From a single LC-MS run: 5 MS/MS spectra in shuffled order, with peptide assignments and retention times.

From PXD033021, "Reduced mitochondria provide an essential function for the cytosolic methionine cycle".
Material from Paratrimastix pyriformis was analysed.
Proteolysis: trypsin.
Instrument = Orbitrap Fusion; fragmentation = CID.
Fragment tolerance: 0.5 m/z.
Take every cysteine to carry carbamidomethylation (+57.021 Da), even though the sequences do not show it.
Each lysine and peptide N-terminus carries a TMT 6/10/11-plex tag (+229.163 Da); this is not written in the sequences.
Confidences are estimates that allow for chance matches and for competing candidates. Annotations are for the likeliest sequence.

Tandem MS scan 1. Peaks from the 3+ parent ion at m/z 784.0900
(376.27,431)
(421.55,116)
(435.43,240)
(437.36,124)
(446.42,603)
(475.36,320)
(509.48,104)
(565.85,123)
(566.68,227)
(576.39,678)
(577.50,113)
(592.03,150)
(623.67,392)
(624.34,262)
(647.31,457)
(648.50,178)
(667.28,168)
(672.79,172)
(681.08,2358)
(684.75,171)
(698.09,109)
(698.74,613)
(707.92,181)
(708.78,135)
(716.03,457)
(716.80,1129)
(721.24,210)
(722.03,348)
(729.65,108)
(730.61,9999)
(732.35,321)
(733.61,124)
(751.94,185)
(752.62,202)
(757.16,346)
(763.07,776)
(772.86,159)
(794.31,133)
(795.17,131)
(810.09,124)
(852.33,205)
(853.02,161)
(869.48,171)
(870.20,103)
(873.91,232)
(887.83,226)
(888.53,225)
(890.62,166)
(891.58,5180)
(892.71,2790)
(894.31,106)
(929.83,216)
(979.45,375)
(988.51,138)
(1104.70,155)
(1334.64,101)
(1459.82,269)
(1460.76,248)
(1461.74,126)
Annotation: 376.27 = y1; 475.36 = y2; 576.39 = y3; 647.31 = y4; 891.58 = y6; 446.42 = y6^2+; 1104.70 = y8; 435.43 = b5^2+; 623.67 = b8^2+; 681.08 = b9^2+; 1459.82 = b10; 730.61 = b10^2+; 852.33 = b12^2+; 887.83 = b13^2+; 577.50 = y3 isotope; 648.50 = y4 isotope; 892.71 = y6 isotope; 1460.76 = b10 isotope
Plausible peptides:
- ELM(ox)IHFDDNVPFATVK (0.99)
Recorded at 123.9 min

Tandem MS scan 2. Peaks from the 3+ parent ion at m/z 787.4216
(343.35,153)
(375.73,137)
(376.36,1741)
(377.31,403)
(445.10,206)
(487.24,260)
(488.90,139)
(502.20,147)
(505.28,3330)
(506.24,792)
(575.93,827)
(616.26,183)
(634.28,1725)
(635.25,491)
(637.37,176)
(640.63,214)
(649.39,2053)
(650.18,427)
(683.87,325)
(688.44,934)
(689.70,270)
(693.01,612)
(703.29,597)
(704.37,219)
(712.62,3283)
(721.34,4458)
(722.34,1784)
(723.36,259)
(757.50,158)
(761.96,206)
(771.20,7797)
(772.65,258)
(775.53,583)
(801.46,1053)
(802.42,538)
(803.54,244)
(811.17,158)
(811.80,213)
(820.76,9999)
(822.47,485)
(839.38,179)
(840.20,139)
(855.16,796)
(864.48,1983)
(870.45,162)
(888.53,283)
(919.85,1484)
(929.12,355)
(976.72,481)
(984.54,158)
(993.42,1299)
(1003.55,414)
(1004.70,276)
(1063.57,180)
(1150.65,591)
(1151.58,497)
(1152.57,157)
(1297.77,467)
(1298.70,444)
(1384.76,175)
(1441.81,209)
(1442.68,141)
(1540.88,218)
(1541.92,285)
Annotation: 376.36 = y1; 505.28 = y2; 634.28 = y3; 721.34 = y4; 976.72 = y7; 1063.57 = y8; 688.44 = b4; 801.46 = b5; 888.53 = b6; 1003.55 = b7; 1150.65 = b8; 575.93 = b8^2+; 1297.77 = b9; 649.39 = b9^2+; 1384.76 = b10; 693.01 = b10^2+; 1441.81 = b11; 1540.88 = b12; 771.20 = b12^2+; 820.76 = b13^2+; 993.42 = b16^2+; 683.87 = b10-18^2+; 712.62 = b11-18^2+; 761.96 = b12-18^2+; 855.16 = b14-18^2+; 919.85 = b15-18^2+ or y6; 377.31 = y1 isotope; 506.24 = y2 isotope; 635.25 = y3 isotope; 722.34 = y4 isotope; 1004.70 = b7 isotope; 1151.58 = b8 isotope; 1298.70 = b9 isotope; 1442.68 = b11 isotope
Plausible peptides:
- LDMVLSDFFSGVVSEEK (0.99)
Recorded at 185.3 min

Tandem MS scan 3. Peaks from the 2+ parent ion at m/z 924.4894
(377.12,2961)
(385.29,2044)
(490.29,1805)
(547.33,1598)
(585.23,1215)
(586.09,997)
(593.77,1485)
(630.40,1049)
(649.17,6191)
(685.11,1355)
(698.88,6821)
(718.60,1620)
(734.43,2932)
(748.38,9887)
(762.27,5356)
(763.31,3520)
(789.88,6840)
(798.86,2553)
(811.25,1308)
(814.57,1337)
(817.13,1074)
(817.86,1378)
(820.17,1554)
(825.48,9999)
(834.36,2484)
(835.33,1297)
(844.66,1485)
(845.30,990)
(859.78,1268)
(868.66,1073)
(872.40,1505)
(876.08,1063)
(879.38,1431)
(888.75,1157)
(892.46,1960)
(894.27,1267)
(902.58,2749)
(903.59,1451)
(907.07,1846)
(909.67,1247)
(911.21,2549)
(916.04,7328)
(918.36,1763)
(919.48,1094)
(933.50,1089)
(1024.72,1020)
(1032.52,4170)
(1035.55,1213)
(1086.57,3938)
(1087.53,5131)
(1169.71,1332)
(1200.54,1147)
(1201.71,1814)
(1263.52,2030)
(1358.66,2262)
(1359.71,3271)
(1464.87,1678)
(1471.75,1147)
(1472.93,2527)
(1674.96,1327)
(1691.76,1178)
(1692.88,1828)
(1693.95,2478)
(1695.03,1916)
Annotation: 385.29 = y3; 918.36 = y7; 1086.57 = y9; 1200.54 = y10; 1358.66 = y12; 1471.75 = y13; 377.12 = b1; 490.29 = b2; 547.33 = b3; 762.27 = b5; 630.40 = b4-18; 734.43 = a5; 902.58 = a7; 919.48 = y7 isotope
Plausible peptides:
- FLGTNPAPFCEPLR (0.99)
Recorded at 120.2 min

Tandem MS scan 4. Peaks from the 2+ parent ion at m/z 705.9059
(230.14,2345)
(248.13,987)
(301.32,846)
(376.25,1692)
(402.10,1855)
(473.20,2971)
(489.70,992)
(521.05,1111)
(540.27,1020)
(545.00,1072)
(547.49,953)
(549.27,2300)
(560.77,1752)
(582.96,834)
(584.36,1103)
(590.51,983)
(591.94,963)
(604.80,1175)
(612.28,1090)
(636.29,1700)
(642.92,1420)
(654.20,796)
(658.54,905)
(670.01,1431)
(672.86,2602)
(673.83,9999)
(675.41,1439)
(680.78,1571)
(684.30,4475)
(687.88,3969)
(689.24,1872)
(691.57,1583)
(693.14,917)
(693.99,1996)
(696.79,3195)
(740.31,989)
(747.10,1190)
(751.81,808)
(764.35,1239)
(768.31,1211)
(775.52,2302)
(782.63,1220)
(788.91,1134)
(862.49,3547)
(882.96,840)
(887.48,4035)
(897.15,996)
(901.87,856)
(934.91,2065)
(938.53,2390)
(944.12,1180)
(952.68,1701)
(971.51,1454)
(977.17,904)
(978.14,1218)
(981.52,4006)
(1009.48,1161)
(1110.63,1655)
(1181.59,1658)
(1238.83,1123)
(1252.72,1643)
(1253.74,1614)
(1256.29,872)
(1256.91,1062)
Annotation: 376.25 = y1; 473.20 = y2; 636.29 = y3; 862.49 = y5; 1009.48 = y6; 1110.63 = y7; 301.32 = b1; 402.10 = b2; 549.27 = b3; 775.52 = b5; 938.53 = b6; 696.79 = prec-18^2+
Plausible peptides:
- ATFPEYPK (0.99)
Recorded at 85.4 min

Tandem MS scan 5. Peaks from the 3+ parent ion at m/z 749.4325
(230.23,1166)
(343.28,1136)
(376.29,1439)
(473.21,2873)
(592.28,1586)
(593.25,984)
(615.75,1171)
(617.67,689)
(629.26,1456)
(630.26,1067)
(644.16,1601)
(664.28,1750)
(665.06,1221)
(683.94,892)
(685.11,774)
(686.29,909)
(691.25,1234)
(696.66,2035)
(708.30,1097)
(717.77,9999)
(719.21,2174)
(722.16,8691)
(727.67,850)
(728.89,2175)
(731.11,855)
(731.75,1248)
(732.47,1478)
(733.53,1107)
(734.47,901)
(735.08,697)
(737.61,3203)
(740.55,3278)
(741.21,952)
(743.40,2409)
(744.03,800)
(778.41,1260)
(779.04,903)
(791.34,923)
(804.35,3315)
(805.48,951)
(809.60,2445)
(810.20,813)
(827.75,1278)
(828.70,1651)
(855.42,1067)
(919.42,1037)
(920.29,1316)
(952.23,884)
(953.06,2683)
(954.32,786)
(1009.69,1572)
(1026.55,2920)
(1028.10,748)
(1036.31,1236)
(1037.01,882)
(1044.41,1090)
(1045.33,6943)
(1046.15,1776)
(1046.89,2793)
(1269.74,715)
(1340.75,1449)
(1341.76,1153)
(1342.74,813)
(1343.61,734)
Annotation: 376.29 = y1; 592.28 = y3; 691.25 = y4; 804.35 = y5; 919.42 = y6; 696.66 = y8^2+; 809.60 = y10^2+; 343.28 = b1; 629.26 = b4; 855.42 = b6; 664.28 = b8^2+; 722.16 = b9^2+; 778.41 = b10^2+; 827.75 = b11^2+; 708.30 = b5-18; 473.21 = a3; 743.40 = prec-18^3+; 805.48 = y5 isotope
Plausible peptides:
- IGTQPEKDDLVSEK (0.99)
Recorded at 81.4 min